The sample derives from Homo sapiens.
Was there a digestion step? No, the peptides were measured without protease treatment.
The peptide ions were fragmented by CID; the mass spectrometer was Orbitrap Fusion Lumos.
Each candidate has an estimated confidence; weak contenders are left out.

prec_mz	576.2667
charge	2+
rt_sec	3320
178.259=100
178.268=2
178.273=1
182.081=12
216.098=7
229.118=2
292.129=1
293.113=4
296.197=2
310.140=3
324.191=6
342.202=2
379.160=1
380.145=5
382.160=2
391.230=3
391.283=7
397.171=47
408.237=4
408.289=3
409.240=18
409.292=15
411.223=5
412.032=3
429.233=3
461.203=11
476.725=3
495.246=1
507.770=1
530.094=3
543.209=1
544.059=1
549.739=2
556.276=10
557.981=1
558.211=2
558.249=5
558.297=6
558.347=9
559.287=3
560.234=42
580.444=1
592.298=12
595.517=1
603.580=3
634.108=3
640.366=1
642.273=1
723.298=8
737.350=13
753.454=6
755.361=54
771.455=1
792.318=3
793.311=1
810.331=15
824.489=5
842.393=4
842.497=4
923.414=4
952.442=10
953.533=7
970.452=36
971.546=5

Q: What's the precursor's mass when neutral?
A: 1150.519 Da, the result of (m/z minus 1.00728) times 2.

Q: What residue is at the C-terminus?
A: Tyrosine, written Y.

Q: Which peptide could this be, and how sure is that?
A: EVISYYSQY
Assignment confidence: very high, 99%
Alternative assignments: none found

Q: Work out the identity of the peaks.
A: 182.08 -> y1 +Y | 310.14 -> y2 +Q | 397.17 -> y3 +S | 560.23 -> y4 +Y | 723.30 -> y5 +Y | 810.33 -> y6 +S | 923.41 -> y7 +I | 229.12 -> b2 +EV | 342.20 -> b3 +I | 429.23 -> b4 +S | 592.30 -> b5 +Y | 755.36 -> b6 +Y | 842.39 -> b7 +S | 970.45 -> b8 +Q | 292.13 -> y2-H2O | 293.11 -> y2-NH3 | 379.16 -> y3-H2O | 380.15 -> y3-NH3 | 543.21 -> y4-NH3 | 792.32 -> y6-H2O | 793.31 -> y6-NH3 | 324.19 -> b3-H2O | 411.22 -> b4-H2O | 737.35 -> b6-H2O | 952.44 -> b8-H2O | 216.10 -> internal SQ
Probable co-eluting peptide: ETVKSILAEY (2+), giving 382.16 -> y3 | 495.25 -> y4 | 842.50 -> b8 | 971.55 -> b9